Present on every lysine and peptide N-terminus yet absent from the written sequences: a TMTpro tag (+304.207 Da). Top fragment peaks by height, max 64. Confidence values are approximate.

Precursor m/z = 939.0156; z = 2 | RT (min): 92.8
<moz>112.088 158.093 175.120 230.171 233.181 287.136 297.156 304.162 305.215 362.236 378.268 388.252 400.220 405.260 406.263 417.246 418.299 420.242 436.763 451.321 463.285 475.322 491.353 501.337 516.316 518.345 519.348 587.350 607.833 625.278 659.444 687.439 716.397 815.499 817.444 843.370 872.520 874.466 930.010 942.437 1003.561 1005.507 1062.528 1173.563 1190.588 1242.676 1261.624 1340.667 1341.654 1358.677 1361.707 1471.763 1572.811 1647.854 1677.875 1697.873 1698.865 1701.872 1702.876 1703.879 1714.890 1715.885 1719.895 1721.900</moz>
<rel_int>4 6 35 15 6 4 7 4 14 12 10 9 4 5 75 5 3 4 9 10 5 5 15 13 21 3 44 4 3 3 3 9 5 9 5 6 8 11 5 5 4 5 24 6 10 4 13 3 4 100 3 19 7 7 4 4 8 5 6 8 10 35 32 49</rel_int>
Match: TLPAQGMGTAEVLER (confidence 0.99)
Mass error: +6.3 ppm
Matched intensity: 64%
Bond coverage: 13 of 14
Species: Mus musculus
Neutral mass: 1876.017 Da
Order not fixed by the main ion series: A10-E11
Marked peaks:
112.088,imm. R-NH3
158.093,y1-NH3
175.120,y1
287.136,y2-NH3
297.156,internal PAQ
304.162,y2
305.215,cleaved tag
378.268,a1
400.220,y3-NH3
406.263,b1
417.246,y3
491.353,a2
501.337,b2-H2O
516.316,y4
519.348,b2
659.444,a4
687.439,b4
716.397,y6
815.499,b5
817.444,y7
872.520,b6
874.466,y8
930.010,prec-H2O 2+
1003.561,b7
1005.507,y9
1062.528,y10
1173.563,y11-NH3
1190.588,y11
1261.624,y12
1340.667,y13-H2O
1341.654,y13-NH3
1358.677,y13
1361.707,b11
1471.763,y14

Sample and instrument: Source species: Mus musculus. Experimental condition: run type: fraction series; material: liver; fraction: 31. Digest: trypsin. Instrument: Orbitrap Exploris 480, HCD.